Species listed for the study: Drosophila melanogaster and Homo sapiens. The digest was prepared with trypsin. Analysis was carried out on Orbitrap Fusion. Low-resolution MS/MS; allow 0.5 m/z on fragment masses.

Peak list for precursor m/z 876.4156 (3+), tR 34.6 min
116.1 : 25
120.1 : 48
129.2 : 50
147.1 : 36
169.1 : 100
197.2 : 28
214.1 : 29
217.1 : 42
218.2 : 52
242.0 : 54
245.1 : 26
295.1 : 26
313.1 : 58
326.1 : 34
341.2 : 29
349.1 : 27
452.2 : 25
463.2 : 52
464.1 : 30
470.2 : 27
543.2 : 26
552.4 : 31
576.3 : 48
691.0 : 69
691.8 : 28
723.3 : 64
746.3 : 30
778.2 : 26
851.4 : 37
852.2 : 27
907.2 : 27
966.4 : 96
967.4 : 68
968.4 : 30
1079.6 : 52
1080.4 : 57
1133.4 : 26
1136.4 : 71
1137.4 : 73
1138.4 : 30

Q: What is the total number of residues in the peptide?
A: Number of residues: 23.

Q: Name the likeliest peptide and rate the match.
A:
1. SGPVEFEKEEDPFGLDQFLNMAK | 99%

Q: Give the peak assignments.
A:
imm(F): 120.1
y1: 147.1
a3: 214.1
y2: 218.2
b3: 242.0
b4: 341.2
y3: 349.1
b5-H2O: 452.2
y4: 463.2
b5: 470.2
y5: 576.3
y12(2+): 691.0
y6: 723.3
b7 or b13(2+): 746.3
y7: 851.4
y8: 966.4
y8 13C: 967.4
y18(2+) or y9: 1079.6
y10: 1136.4

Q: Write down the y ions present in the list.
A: y1, y2, y3, y4, y5, y6, y7, y8, y10 and y12.